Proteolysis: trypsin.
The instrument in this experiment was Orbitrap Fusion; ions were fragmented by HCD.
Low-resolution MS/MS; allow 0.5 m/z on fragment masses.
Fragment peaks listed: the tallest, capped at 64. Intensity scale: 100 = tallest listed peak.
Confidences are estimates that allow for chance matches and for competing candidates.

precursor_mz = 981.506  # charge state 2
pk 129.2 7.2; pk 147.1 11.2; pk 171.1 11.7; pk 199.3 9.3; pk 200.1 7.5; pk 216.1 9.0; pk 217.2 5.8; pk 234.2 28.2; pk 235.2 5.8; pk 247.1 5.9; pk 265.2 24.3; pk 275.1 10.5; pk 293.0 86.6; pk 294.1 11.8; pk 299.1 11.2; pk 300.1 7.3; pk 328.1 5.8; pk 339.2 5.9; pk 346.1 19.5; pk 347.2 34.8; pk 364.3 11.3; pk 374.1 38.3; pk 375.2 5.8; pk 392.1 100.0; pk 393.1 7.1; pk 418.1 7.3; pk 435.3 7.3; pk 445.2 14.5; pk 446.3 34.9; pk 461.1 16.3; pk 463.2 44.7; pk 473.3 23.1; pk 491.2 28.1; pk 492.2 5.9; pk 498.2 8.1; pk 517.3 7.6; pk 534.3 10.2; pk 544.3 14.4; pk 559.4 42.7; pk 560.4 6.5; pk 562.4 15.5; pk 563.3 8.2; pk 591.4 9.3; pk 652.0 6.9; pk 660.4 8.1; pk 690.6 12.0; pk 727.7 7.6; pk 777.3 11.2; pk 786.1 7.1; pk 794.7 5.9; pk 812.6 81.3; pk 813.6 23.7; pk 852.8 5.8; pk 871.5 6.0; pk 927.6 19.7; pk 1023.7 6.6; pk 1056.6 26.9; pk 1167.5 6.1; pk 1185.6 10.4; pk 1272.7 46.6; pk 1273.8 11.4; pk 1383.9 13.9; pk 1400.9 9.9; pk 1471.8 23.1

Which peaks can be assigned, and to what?
* 147.1 = y1
* 234.2 = y2
* 347.2 = y3
* 446.3 = y4
* 559.4 = y5
* 812.6 = y8
* 927.6 = y9
* 1056.6 = y10
* 1185.6 = y11
* 1272.7 = y12
* 1400.9 = y13
* 1471.8 = y14
* 786.1 = y15++
* 293.0 = b2
* 392.1 = b3
* 491.2 = b4
* 562.4 = b5
* 777.3 = b7
* 129.2 = y1-H2O
* 216.1 = y2-H2O
* 794.7 = y8-H2O
* 275.1 = b2-H2O
* 374.1 = b3-H2O
* 473.3 = b4-H2O
* 544.3 = b5-H2O
* 265.2 = a2
* 364.3 = a3
* 534.3 = a5
* 393.1 = b3 isotope
* 492.2 = b4 isotope
* 560.4 = y5 isotope
* 813.6 = y8 isotope
* 1273.8 = y12 isotope

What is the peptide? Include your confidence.
EYVVAQSEEDPGVLVLSK (firm)